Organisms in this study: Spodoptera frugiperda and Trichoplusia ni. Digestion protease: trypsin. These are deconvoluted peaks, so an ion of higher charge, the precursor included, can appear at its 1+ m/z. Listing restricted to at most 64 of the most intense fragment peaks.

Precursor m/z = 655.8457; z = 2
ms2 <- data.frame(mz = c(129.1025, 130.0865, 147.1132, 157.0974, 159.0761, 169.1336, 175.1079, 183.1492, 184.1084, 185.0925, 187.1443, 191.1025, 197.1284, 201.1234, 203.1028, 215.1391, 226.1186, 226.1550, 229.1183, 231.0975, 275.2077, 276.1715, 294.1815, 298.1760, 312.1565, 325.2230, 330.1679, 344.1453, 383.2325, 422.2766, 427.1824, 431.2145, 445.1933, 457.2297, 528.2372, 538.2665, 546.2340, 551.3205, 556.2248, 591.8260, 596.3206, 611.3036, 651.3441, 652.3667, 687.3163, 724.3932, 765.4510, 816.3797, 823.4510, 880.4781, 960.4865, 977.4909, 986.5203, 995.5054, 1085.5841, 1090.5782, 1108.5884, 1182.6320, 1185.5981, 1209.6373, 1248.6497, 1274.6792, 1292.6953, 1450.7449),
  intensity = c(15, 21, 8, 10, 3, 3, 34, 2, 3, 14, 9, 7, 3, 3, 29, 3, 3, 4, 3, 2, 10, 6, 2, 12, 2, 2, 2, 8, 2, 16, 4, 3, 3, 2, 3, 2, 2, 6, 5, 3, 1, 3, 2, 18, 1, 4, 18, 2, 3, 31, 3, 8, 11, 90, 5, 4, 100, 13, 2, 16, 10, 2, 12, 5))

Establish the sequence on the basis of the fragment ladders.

The precursor is at m/z 655.8457, its charge is 2+, and its neutral mass is 1309.677 Da.

Take water plus a proton (19.018) as the start and read the y series from the C-terminus:
y1 147.1132: +128.0954 = K
y2 275.2077: +128.0945 = K
y3 422.2766: +147.0689 = F
y4 551.3205: +129.0439 = E
y5 652.3667: +101.0462 = T
y6 765.4510: +113.0843 = L/I
y7 880.4781: +115.0271 = D
y8 995.5054: +115.0273 = D
y9 1108.5884: +113.0830 = L/I
y10 1209.6373: +101.0489 = T
Difference between MH+ and the last y ion: 101.05 = T

b ions read from the N-terminal end; the starting point is a proton (1.007):
b2 203.1028: +202.0955 = maybe A + M, or T + T; order not shown
b4 431.2145: +228.1117 = maybe D + L/I, or E + V, or M + P; order not shown

Sequence matched: TTLDDLTEFKK (theoretical mass 1309.677 Da). The masses do not tell L from I, so that choice is not read from the ladders.

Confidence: very strong, 99%
Fragment ions: 129.1025 y1-18, 130.0865 y1-17, 147.1132 y1, 175.1079 a2, 185.0925 b2-18, 187.1443 int TL-28, 197.1284 int TL-18, 201.1234 int LD-28, 203.1028 b2, 215.1391 int TL, 229.1183 int LD, 231.0975 int TE, 275.2077 y2, 276.1715 int FK, 298.1760 b3-18, 312.1565 int TLD-18, 330.1679 int TLD, 344.1453 int LDD, 383.2325 y6(2+), 422.2766 y3, 431.2145 b4, 445.1933 int TLDD, 457.2297 int LDDL, 551.3205 y4, 596.3206 y10-18(2+), 652.3667 y5, 765.4510 y6, 880.4781 y7, 977.4909 y8-18, 995.5054 y8, 1090.5782 y9-18, 1108.5884 y9, 1209.6373 y10